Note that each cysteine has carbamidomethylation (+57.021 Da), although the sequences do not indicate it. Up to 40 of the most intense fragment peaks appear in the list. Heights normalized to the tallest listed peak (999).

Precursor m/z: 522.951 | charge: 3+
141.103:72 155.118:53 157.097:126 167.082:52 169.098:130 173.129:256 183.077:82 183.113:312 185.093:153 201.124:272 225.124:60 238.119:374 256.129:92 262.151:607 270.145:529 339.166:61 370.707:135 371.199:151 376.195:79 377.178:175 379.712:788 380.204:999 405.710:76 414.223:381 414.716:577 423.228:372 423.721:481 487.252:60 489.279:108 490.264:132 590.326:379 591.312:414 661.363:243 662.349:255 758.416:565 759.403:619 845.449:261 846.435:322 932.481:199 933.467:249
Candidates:
1. [+42.0106]-DKAQRVSSLDHLR - 55%
2. none of these - 45%
Neutral mass: 1565.831 Da
What each peak is:
b6^2+	370.71
b7^2+	414.22
b3-H2O	339.17
b7-NH3^2+	405.71
Probable second peptide in the scan: LSSPATLNSR (2+), giving b2 201.12, y2 262.15, y3 376.20, y4 489.28, y5 590.33, y6 661.36, y7 758.42, y8 845.45, y9 932.48

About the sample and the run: The sample analysed here came from Cohnella sp. Sample details: strain: 56 VKM B-36720; genome: JAZDQE000000000; material: culture supernatant (secretome); extract: in-gel tryptic digest. Peptides were generated by digestion with trypsin. Tandem mass spectra were obtained on Q Exactive HF by means of HCD fragmentation.